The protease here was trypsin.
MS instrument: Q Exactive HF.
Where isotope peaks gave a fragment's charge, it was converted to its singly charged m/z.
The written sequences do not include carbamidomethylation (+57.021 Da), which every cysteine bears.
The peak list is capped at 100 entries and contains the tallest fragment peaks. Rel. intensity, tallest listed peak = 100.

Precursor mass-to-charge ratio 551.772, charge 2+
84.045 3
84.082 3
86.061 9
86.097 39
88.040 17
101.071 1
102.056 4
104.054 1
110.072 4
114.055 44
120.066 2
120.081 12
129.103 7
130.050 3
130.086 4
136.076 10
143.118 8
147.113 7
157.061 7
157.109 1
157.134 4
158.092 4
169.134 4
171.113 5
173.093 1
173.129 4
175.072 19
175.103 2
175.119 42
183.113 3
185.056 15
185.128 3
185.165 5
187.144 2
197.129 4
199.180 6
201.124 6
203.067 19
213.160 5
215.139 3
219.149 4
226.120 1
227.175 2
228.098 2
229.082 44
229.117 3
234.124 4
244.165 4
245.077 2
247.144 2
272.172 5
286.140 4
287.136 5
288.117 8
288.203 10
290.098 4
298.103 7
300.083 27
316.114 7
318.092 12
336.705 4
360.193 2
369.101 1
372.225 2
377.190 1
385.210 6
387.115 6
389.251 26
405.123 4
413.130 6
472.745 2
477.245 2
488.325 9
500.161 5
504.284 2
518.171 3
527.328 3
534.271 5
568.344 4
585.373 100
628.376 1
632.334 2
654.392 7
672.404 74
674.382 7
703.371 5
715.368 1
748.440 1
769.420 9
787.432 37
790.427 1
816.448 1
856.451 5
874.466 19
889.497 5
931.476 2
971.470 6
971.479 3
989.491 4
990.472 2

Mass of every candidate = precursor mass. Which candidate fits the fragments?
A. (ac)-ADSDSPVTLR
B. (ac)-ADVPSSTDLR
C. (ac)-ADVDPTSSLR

A, i.e. (ac)-ADSDSPVTLR. Matching b and y ions: 14 for A, 7 for B and 6 for C.

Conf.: 99%
Annotation:
m/z 86.061: a(1)
m/z 86.097: imm L/I
m/z 88.040: imm D
m/z 114.055: b(1)
m/z 157.109: y(1)-H2O
m/z 158.092: y(1)-NH3
m/z 169.134: int PV-CO
m/z 173.129: int VT-CO
m/z 175.072: int DS-CO
m/z 175.119: y(1)
m/z 183.113: int VT-H2O
m/z 185.056: int DS-H2O
m/z 187.144: int TL-CO
m/z 197.129: int PV
m/z 201.124: int VT
m/z 203.067: int DS
m/z 215.139: int TL
m/z 229.082: b(2)
m/z 288.117: a(3)
m/z 288.203: y(2)
m/z 290.098: int SDS
m/z 298.103: b(3)-H2O
m/z 300.083: int DSD-H2O
m/z 316.114: b(3)
m/z 318.092: int DSD
m/z 336.705: y(6)^2
m/z 372.225: y(3)-NH3
m/z 385.210: y(7)-H2O^2
m/z 389.251: y(3)
m/z 405.123: int DSDS
m/z 413.130: b(4)-H2O
m/z 488.325: y(4)
m/z 500.161: b(5)-H2O
m/z 518.171: b(5)
m/z 568.344: y(5)-NH3
m/z 585.373: y(5)
m/z 654.392: y(6)-H2O
m/z 672.404: y(6)
m/z 769.420: y(7)-H2O
m/z 787.432: y(7)
m/z 856.451: y(8)-H2O
m/z 874.466: y(8)
m/z 971.479: y(9)-H2O
m/z 989.491: y(9)